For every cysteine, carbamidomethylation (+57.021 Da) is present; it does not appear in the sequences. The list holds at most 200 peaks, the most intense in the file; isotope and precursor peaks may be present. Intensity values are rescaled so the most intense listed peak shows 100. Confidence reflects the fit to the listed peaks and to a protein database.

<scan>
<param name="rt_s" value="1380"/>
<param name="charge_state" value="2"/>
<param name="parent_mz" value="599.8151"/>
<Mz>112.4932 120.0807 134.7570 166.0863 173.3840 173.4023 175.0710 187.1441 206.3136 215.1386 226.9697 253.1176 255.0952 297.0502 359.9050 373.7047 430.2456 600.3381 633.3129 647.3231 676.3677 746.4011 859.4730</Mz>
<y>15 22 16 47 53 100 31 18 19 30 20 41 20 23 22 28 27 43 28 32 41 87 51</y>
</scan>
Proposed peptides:
- ITTGHHVISSF (almost certain)
Molecular formula: C54H83N15O16
Monoisotopic mass: 1197.6142 Da
Intensity explained: 51%
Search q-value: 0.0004
Organism: Ferrimicrobium acidiphilum
Precursor neutral mass: 1197.616 Da
Order not shown by the fragments: I1-T2, T3-H6
Explained peaks: b7 (746.4011); b8 (859.4730); y1 (166.0863); y2 (253.1176); b6 (647.3231); int(SS) (175.0710); b2 (215.1386); b7++ (373.7047); b8++ (430.2456); imm. F (120.0807); a2 (187.1441)

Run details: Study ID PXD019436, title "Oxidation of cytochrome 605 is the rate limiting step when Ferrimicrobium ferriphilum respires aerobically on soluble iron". The sample is from Ferrimicrobium acidiphilum DSM 19497. Conditions of this sample: run type: fraction series; strain: DSM 19497; material: cells; fraction: basic reverse phase fraction 10. The protease used was trypsin. Recorded with HCD fragmentation (instrument: Orbitrap Fusion).